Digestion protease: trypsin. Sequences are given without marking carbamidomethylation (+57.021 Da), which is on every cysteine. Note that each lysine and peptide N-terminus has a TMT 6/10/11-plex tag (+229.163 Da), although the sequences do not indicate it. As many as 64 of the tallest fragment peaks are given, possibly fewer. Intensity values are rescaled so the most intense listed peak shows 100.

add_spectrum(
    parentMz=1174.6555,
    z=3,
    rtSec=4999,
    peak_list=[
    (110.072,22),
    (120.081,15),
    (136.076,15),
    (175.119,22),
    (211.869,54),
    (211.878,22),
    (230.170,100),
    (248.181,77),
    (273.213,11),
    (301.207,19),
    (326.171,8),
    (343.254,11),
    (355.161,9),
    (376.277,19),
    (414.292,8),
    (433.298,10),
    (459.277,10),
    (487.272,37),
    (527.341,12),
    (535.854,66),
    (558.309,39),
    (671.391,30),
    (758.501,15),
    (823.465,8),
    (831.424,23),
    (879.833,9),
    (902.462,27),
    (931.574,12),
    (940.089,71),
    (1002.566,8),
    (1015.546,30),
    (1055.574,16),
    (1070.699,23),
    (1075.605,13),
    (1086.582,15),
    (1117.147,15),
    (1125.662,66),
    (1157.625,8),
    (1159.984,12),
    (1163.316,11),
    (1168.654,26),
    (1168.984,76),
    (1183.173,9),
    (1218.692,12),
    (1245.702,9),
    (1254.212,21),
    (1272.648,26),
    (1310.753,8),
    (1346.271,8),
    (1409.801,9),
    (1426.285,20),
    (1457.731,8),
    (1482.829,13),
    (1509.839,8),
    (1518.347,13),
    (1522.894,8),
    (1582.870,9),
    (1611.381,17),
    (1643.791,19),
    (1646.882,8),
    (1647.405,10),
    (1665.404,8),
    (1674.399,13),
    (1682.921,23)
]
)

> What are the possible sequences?
#1 AGEAICAIAADANADLLILGSPDRRPTIAK, high

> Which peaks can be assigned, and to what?
230.17 (whole tag), 1168.98 (p-NH3+++), 940.09 (y15++), 535.85 (y7++), 1125.66 (y19++), 558.31 (b4), 487.27 (b3), 1015.55 (b8), 671.39 (b5), 902.46 (b7), 1168.65 (p-H2O+++), 1272.65 (b11), 831.42 (b6), 1070.70 (y7), 1254.21 (y22++), 1426.29 (y25++), 301.21 (b1), 376.28 (y1), 1643.79 (b15), 1611.38 (y29++), 758.50 (y5), 1117.15 (y19-NH3++), 1086.58 (b9), 1518.35 (y27++), 1482.83 (y26++), 1218.69 (y21++), 931.57 (y15-NH3++), 527.34 (y7-NH3++), 273.21 (a1), 459.28 (a3), 1582.87 (y28++), 1409.80 (y11-NH3), 1183.17 (y20++), 1245.70 (y22-NH3++), 1457.73 (b13), 1346.27 (y24++), 1522.89 (y12-NH3), 1509.84 (y27-NH3++), 1157.63 (b10), 1310.75 (y23++)